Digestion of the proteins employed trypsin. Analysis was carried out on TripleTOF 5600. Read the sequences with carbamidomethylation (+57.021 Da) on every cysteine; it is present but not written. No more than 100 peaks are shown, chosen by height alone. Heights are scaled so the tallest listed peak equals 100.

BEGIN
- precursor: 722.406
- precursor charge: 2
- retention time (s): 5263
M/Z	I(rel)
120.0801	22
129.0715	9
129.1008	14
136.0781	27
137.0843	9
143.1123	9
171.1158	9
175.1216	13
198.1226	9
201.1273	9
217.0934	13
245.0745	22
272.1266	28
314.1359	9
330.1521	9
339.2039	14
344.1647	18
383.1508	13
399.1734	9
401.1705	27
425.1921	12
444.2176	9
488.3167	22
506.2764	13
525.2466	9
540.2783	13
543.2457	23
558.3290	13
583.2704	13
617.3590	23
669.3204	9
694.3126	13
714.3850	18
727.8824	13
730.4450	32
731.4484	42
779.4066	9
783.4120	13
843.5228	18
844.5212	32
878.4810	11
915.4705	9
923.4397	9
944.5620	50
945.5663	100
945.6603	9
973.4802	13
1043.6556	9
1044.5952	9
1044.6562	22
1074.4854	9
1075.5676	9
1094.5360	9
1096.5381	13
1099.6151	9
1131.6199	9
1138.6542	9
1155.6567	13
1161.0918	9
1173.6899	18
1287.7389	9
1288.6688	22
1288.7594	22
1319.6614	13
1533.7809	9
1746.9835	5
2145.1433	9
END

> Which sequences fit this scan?
1. GVDEVTIIETLVR	99%

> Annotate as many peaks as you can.
129.10 (a2); 175.12 (y1); 272.13 (b3); 383.15 (b4-H2O); 401.17 (b4); 488.32 (y4); 583.27 (b6-H2O); 617.36 (y5); 730.45 (y6); 843.52 (y7); 944.56 (y8); 1043.66 (y9); 1155.66 (y10-NH3); 1287.74 (y11)

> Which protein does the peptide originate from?
Annexin A1a (anxa1a, A0A9Q9WBC3), residues 49 to 61; it is shared, with other genes numbering 8.

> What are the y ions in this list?
y1, y4, y5, y6, y7, y8, y9 and y11.

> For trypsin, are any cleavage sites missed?
It has none.